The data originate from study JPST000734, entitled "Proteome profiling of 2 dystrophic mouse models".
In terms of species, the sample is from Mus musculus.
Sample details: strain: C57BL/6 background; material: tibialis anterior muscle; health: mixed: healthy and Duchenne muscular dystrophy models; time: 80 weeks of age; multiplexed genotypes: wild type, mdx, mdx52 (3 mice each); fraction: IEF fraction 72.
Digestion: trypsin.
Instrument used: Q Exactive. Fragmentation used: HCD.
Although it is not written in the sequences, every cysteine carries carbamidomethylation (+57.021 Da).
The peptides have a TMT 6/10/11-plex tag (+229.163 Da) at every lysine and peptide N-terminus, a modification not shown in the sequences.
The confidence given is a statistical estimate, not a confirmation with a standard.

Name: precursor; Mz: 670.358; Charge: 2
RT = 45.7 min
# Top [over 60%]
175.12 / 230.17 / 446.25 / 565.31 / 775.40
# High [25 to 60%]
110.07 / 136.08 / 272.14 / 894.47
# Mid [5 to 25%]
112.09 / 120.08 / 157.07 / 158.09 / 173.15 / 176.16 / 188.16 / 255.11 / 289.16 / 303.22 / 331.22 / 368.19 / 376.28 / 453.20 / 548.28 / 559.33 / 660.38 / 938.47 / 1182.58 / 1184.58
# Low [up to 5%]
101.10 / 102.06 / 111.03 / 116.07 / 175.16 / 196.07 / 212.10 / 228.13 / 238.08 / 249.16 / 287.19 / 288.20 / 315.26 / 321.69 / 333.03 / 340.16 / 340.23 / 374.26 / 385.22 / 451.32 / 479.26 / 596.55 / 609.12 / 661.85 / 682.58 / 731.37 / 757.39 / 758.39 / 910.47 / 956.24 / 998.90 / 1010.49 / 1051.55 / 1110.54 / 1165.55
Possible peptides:
  TDLTDYLNR (99%)
Modified residues: only the fixed ones
Formula: C55[13C]4H95N14[15N]O20
Cleavages seen: 8 of 8
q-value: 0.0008
Source protein: Cytochrome b-c1 complex subunit 1, mitochondrial (Uqcrc1, Q9CZ13)
Location: 214-222
Measured neutral mass: 1338.701 Da
Residues the ladder does not order: none
Identified fragments:
m/z 565.31: y4+
m/z 230.17: whole tag
m/z 775.40: b5+
m/z 175.12: y1+
m/z 446.25: b2+
m/z 136.08: imm Y
m/z 272.14: y2-NH3+
m/z 894.47: y7+
m/z 938.47: b6+
m/z 559.33: b3+
m/z 158.09: y1-NH3+
m/z 303.22: a1+
m/z 112.09: imm R-NH3
m/z 289.16: y2+
m/z 660.38: b4+
m/z 548.28: y4-NH3+
m/z 331.22: b1+
m/z 228.13: int. LN
m/z 910.47: a6+
m/z 1051.55: b7+
m/z 757.39: b5-H2O+
m/z 385.22: y3-NH3+